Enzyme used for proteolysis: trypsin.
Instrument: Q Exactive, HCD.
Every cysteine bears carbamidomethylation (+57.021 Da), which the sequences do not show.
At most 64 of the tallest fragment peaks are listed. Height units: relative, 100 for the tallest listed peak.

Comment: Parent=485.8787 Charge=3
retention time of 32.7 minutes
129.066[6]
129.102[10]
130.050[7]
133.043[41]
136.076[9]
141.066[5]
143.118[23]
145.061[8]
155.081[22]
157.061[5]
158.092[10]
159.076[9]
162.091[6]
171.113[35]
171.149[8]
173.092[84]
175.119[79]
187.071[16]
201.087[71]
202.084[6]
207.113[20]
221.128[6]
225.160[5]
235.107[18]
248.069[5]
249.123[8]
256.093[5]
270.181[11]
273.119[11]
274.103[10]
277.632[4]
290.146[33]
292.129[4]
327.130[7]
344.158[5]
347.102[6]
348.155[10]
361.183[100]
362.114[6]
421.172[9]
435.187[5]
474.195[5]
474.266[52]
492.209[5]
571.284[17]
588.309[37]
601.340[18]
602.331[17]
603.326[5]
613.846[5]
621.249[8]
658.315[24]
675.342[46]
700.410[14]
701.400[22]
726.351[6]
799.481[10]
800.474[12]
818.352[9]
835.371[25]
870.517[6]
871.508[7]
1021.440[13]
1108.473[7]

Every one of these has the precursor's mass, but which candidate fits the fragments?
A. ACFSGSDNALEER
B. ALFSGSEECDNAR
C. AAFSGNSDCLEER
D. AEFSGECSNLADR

The answer is D.

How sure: confident
Labelled peaks: 175.119 -> y(1), 290.146 -> y(2), 361.183 -> y(3), 474.266 -> y(4), 588.309 -> y(5), 675.342 -> y(6), 835.371 -> y(7), 1021.440 -> y(9), 1108.473 -> y(10), 201.087 -> b(2), 348.155 -> b(3), 435.187 -> b(4), 492.209 -> b(5), 621.249 -> b(6), 158.092 -> y(1)-NH3, 273.119 -> y(2)-NH3, 344.158 -> y(3)-NH3, 571.284 -> y(5)-NH3, 658.315 -> y(6)-NH3, 818.352 -> y(7)-NH3, 474.195 -> b(5)-H2O, 173.092 -> a(2), 145.061 -> int SG, 159.076 -> int GE-CO, 187.071 -> int GE, 202.084 -> int SN, 207.113 -> int FS-CO, 235.107 -> int FS, 248.069 -> int CS, 256.093 -> int SGE-H2O, 274.103 -> int SGE, 292.129 -> int FSG, 347.102 -> int GEC, 362.114 -> int CSN, 421.172 -> int EFSG, 133.043 -> immonium C(cam)